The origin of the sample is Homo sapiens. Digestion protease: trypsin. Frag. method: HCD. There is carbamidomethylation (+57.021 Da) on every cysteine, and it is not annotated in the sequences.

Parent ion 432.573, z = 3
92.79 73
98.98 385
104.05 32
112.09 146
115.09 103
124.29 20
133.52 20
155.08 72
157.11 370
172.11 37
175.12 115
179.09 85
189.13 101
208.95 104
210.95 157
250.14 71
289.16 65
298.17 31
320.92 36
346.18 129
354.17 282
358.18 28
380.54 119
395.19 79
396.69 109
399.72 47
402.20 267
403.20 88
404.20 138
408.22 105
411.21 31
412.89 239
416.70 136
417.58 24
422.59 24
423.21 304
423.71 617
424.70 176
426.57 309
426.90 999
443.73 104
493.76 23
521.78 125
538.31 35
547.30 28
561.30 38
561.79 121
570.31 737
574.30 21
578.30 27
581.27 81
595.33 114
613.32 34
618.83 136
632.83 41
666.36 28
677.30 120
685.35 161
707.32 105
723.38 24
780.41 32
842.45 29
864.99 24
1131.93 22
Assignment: RPGVGAGAGGR(me)GGGR (99%)
Chemical formula: C51H90N24O16
Matched intensity: 44%
Cleavages seen: 10 of 14
Source protein: Transmembrane protein 214 (TMEM214, Q6NUQ4)
Position in protein: 19-33
Measured neutral mass: 1294.697 Da
Residues the ladder does not order: G3-V4, G5-A6
Explained peaks: {"immonium R-NH3": 112.09, "y1-H2O": 157.11, "y1": 175.12, "y5-NH3(2+)": 250.14, "y3": 289.16, "b7(2+)": 298.17, "y4": 346.18, "y14(3+)": 380.54, "p-H2O(3+)": 426.57, "p-NH3(3+)": 426.90, "y11(2+)": 443.73, "y13(2+)": 521.78, "b6": 538.31, "b14(2+)": 561.30, "y14-NH3(2+)": 561.79, "y14(2+)": 570.31, "b7-NH3": 578.30, "b7": 595.33, "y7-NH3": 613.32, "b8": 666.36, "b10": 780.41}